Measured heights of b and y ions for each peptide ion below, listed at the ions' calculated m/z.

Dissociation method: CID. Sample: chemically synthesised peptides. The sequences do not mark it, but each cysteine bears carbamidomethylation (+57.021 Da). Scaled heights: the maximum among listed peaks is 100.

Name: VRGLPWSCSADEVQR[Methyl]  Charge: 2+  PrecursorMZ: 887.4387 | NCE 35
256.18	2	b2+
313.20	4	b3+
317.19	2	y2+
398.73	7	b7++
409.70	3	y7++
416.26	15	y3+
426.28	11	b4+
478.74	1	b8++
489.72	1	y8++
522.26	5	b9++
523.34	3	b5+
533.24	1	y9++
545.30	71	y4+
557.78	2	b10++
615.29	8	b11++
626.27	3	y10++
660.33	6	y5+
674.80	8	y11++
679.81	3	b12++
709.41	8	b6+
729.35	2	b13++
731.37	8	y6+
759.85	4	y13++
793.38	2	b14++
796.45	4	b7+
818.40	12	y7+
837.90	2	y14++
956.48	3	b8+
978.43	7	y8+
1043.51	4	b9+
1065.46	19	y9+
1114.55	5	b10+
1229.57	100	b11+
1251.54	5	y10+
1348.59	31	y11+
1358.62	27	b12+
1457.68	12	b13+
1461.68	2	y12+
1518.70	16	y13+
1585.74	19	b14+

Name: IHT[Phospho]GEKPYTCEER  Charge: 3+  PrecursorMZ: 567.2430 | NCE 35
175.12	23	y1+
216.59	3	b3++
217.11	6	y3++
251.15	100	b2+
297.12	10	y4++
304.16	13	y2+
309.62	6	b5++
347.64	6	y5++
373.67	39	b6++
422.19	3	b7++
429.18	16	y6++
432.16	29	b3+
433.20	19	y3+
477.70	68	y7++
489.19	16	b4+
503.72	32	b8++
541.75	74	y8++
554.25	13	b9++
593.23	19	y4+
606.27	10	y9++
618.23	42	b5+
634.26	3	b10++
634.78	100	y10++
694.28	45	y5+
698.78	13	b11++
725.29	97	y11++
746.32	26	b6+
763.31	32	b12++
793.82	26	y12++
857.35	16	y6+
954.40	55	y7+
1006.44	6	b8+

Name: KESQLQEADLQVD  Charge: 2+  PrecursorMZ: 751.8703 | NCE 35
233.11	3	y2+
361.17	5	y3+
473.24	4	b4+
474.26	3	y4+
571.79	8	b10++
586.32	15	b5+
589.28	4	y5+
635.82	25	b11++
660.32	5	y6+
685.35	100	b12++
714.38	18	b6+
789.36	9	y7+
843.42	11	b7+
914.46	14	b8+
917.42	7	y8+
1029.48	11	b9+
1030.51	9	y9+
1142.57	22	b10+
1245.60	1	y11+
1270.63	20	b11+

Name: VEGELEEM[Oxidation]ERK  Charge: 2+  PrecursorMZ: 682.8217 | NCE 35
229.12	8	b2+
286.14	4	b3+
303.21	15	y2+
415.18	6	b4+
419.19	1	y6++
432.26	4	y3+
475.73	9	y7++
528.27	4	b5+
540.26	5	y8++
568.77	100	y9++
579.29	14	y4+
609.77	4	b10++
633.29	35	y10++
657.31	5	b6+
708.33	22	y5+
786.35	4	b7+
837.38	28	y6+
933.39	3	b8+
950.46	27	y7+
1062.43	7	b9+
1079.50	2	y8+
1136.53	20	y9+
1218.53	6	b10+

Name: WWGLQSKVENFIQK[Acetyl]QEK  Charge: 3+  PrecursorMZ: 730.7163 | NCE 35
351.69	1	y5++
373.17	8	b2+
404.21	2	y3+
408.23	3	y6++
430.19	3	b3+
538.79	1	y8++
543.27	3	b4+
557.79	1	b9++
574.32	8	y4+
603.31	2	y9++
614.81	1	b10++
671.33	6	b5+
688.34	7	b11++
702.38	23	y5+
716.89	3	y11++
760.41	10	y12++
808.91	3	b13++
815.46	17	y6+
824.44	9	y13++
880.98	5	y14++
886.46	3	b7+
909.49	100	y15++
962.53	3	y7+
985.53	1	b8+
1002.53	8	y16++
1022.52	12	b16++
1076.57	3	y8+
1114.57	2	b9+
1205.62	1	y9+
1228.61	1	b10+

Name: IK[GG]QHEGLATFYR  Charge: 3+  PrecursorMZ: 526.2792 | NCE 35
175.12	4	y1+
242.65	1	b3++
243.13	11	y3++
293.65	5	y4++
311.18	24	b4++
329.17	2	y5++
338.18	17	y2+
356.23	12	b2+
375.70	88	b5++
385.71	2	y6++
404.21	39	b6++
414.22	2	y7++
460.75	90	b7++
478.75	7	y8++
484.29	7	b3+
485.25	44	y3+
496.27	59	b8++
546.79	24	b9++
586.30	97	y4+
611.30	20	y10++
620.33	7	b10++
621.35	42	b4+
657.34	100	y5+
701.86	4	b11++
732.37	61	y11++
750.39	4	b5+
770.42	15	y6+
807.41	12	b6+
827.44	56	y7+
920.49	6	b7+
956.48	11	y8+
991.53	3	b8+
1093.54	1	y9+

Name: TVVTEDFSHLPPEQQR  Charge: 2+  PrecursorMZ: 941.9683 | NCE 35
431.24	2	y3+
645.31	1	b6+
657.33	4	y5+
754.38	100	y6+
792.38	4	b7+
841.91	3	y14++
854.91	1	b15++
867.47	12	y7+
879.41	2	b8+
1004.53	6	y8+
1016.47	11	b9+
1091.56	5	y9+
1129.55	56	b10+
1226.61	2	b11+
1238.63	5	y10+
1353.65	3	y11+
1452.70	2	b13+

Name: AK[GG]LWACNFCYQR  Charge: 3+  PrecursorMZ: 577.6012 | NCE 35
175.12	10	y1+
214.14	2	b3++
233.62	4	y3++
303.18	9	y2+
307.18	1	b4++
313.64	15	y4++
314.18	15	b2+
342.70	11	b5++
387.17	16	y5++
422.71	17	b6++
427.27	21	b3+
444.20	16	y6++
466.24	48	y3+
479.73	17	b7++
524.21	18	y7++
553.27	90	b8++
559.73	100	y8++
613.35	21	b4+
626.27	66	y4+
633.28	15	b9++
652.77	15	y9++
684.38	21	b5+
709.31	31	y10++
714.81	46	b10++
773.34	29	y5+
778.84	41	b11++
830.38	3	y11++
844.41	13	b6+
887.38	14	y6+
958.46	8	b7+
1047.41	2	y7+
1105.52	3	b8+